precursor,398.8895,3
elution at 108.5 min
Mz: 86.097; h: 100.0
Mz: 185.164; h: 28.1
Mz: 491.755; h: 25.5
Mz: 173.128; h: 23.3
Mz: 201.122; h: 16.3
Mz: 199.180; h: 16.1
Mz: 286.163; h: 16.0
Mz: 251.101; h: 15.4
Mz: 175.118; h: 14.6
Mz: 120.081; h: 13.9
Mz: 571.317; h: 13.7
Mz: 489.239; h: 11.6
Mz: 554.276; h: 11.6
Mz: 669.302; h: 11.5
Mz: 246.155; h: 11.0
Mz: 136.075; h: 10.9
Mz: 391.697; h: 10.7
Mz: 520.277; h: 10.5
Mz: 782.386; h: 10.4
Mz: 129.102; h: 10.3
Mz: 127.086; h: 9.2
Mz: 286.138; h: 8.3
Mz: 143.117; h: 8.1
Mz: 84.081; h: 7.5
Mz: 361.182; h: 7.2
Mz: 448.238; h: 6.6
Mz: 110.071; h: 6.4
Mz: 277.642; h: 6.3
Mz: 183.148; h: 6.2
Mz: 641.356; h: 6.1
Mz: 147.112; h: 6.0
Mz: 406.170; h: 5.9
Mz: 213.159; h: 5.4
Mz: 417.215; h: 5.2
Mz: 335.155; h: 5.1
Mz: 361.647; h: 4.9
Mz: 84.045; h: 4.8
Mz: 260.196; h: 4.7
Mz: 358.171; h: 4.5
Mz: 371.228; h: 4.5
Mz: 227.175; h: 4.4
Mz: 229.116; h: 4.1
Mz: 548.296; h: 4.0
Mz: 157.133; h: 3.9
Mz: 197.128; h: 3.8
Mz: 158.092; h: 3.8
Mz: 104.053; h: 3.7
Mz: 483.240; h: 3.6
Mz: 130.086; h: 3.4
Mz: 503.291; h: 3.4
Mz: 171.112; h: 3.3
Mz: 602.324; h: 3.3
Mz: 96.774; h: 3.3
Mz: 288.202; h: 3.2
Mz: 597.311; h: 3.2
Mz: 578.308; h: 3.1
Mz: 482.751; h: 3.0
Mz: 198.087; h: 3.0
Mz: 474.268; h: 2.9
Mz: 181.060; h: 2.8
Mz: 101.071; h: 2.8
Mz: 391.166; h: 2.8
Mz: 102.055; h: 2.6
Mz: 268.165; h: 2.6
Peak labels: [(175.12, "y1 +R"), (417.22, "y3 +QN"), (554.28, "y4 +H"), (277.64, "y4++"), (669.30, "y5 +D"), (335.16, "y5++"), (782.39, "y6 +L"), (391.70, "y6++"), (448.24, "y7++ +L"), (491.76, "y8++ +S"), (548.30, "y9++ +I"), (213.16, "b2 +VI"), (158.09, "y1-NH3"), (482.75, "y8-H2O++"), (483.24, "y8-NH3++"), (185.16, "a2"), (173.13, "internal IS-CO"), (199.18, "internal LL-CO"), (201.12, "internal IS"), (227.18, "internal LL"), (229.12, "internal LD"), (84.05, "Q-NH3 immonium"), (86.10, "L/I immonium"), (101.07, "Q immonium"), (110.07, "H immonium")]
Proposed peptides:
- VISLLDHQNR - secure
Modified residues: none
Formula: C51H87N17O16
Calculated monoisotopic mass: 1193.6517 Da
Precursor mass error: -4.2 ppm
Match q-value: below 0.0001
Residues the ladder does not order: Q8-N9

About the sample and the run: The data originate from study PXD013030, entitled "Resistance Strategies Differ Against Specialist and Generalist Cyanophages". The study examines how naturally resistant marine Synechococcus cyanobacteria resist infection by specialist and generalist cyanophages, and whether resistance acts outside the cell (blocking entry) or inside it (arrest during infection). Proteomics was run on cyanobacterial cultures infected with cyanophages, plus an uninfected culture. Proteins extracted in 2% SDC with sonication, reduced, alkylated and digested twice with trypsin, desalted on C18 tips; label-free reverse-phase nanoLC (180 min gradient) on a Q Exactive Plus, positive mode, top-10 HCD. Experimental condition: organism: Synechococcus; treatment: cyanophage infection. The peptides come from proteins digested with trypsin. Fragmented using HCD.